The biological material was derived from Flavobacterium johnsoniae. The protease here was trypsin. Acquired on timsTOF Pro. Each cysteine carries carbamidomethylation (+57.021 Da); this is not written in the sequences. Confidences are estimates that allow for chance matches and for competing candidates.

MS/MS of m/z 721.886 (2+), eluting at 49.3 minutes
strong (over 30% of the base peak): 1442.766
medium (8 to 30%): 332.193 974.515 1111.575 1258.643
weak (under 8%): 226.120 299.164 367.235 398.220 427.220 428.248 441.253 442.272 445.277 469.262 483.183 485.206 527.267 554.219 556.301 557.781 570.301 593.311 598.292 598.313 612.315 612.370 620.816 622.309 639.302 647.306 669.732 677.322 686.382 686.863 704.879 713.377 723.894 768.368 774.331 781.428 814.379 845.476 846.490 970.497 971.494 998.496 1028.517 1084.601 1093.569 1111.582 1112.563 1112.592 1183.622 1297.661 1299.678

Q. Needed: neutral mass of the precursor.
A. Neutral mass: 1441.757 Da; formula: (m/z − 1.00728) × 2.

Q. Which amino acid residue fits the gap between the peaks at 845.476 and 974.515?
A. Spacing 129.039 -> glutamate (E), residue mass 129.043.

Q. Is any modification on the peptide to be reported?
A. No, there is none to report.

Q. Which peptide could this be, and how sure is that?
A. AIFHETDALIANK
Chance of being right: 99%

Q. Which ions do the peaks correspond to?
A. 445.277 y4; 845.476 y8; 974.515 y9 +E; 1258.643 y11 +FH; 332.193 b3 +AIF; 469.262 b4 +H; 598.292 b5 +E; 814.379 b7 +TD; 998.496 b9 +AL; 1111.575 b10 +I; 556.301 b10 2+; 428.248 y4-NH3; 612.370 y6-NH3; 620.816 y11-H2O 2+; 1093.569 b10-H2O; 570.301 a5; 970.497 a9; 713.377 p-NH3 2+; 1442.766 p; 398.220 int IFH; 483.183 int HETD